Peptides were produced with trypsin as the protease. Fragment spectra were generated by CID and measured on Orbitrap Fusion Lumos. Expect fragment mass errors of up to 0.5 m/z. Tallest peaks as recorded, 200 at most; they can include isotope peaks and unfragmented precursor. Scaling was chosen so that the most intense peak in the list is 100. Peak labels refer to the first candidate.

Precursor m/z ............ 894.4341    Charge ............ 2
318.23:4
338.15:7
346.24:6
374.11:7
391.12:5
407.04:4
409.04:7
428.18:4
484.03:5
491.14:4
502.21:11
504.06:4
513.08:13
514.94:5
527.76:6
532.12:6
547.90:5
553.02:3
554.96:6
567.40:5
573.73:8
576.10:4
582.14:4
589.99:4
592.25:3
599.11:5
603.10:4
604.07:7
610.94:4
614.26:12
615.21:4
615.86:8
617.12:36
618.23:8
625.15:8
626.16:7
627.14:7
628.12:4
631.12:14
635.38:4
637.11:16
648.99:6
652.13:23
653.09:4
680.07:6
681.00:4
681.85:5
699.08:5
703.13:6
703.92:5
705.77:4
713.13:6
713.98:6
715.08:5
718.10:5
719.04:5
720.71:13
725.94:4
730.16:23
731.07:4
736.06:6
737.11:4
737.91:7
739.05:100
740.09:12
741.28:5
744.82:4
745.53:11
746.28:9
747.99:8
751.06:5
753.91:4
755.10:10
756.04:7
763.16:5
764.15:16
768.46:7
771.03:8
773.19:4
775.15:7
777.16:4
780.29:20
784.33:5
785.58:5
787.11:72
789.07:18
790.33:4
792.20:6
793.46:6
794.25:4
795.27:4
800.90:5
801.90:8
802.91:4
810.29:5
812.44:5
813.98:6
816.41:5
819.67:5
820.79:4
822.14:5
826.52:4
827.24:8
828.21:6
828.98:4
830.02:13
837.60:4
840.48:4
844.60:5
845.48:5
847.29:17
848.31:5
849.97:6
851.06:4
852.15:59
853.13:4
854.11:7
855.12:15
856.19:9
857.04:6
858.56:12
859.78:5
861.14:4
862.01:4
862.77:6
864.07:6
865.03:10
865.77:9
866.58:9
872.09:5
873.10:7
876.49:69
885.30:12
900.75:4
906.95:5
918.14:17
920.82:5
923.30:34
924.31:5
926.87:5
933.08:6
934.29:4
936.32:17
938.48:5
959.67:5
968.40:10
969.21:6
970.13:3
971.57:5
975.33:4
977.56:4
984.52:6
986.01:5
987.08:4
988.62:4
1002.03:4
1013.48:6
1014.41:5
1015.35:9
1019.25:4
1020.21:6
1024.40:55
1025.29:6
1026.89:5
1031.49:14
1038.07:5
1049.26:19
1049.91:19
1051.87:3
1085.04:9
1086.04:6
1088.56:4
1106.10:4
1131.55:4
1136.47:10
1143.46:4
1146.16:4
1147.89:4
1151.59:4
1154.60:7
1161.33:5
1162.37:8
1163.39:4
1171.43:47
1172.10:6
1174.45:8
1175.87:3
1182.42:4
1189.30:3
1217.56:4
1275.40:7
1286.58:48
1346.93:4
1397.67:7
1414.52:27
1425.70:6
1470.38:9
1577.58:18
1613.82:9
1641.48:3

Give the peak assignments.
409.04: y3 | 652.13: y5 | 739.05: y6 | 852.15: y7 | 923.30: y8 | 1024.40: y9 | 513.08: y9^2+ | 1171.43: y10 | 1286.58: y11 | 1414.52: y12 | 1577.58: y13 | 374.11: b3 | 502.21: b4 | 617.12: b5 | 764.15: b6 | 936.32: b8 | 1049.26: b9 | 1136.47: b10 | 780.29: y13-18^2+ | 599.11: b5-18 | 847.29: b7-18 | 885.30: p-18^2+ | 618.23: b5 13C | 653.09: y5 13C | 740.09: y6 13C | 853.13: y7 13C | 924.31: y8 13C | 1025.29: y9 13C

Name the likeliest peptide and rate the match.
PLYQDFTAISNEAYR
Confidence in the match: very strong, 99%
Other candidates: none

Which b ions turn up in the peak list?
b3, b4, b5, b6, b8, b9 and b10.

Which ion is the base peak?
The peak at m/z 739.05 is the ion y6, which here means the last 6 residues (SNEAYR), charge 1+.

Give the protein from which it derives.
Angiotensin-converting enzyme (Ace, P09470), residues 207 to 221.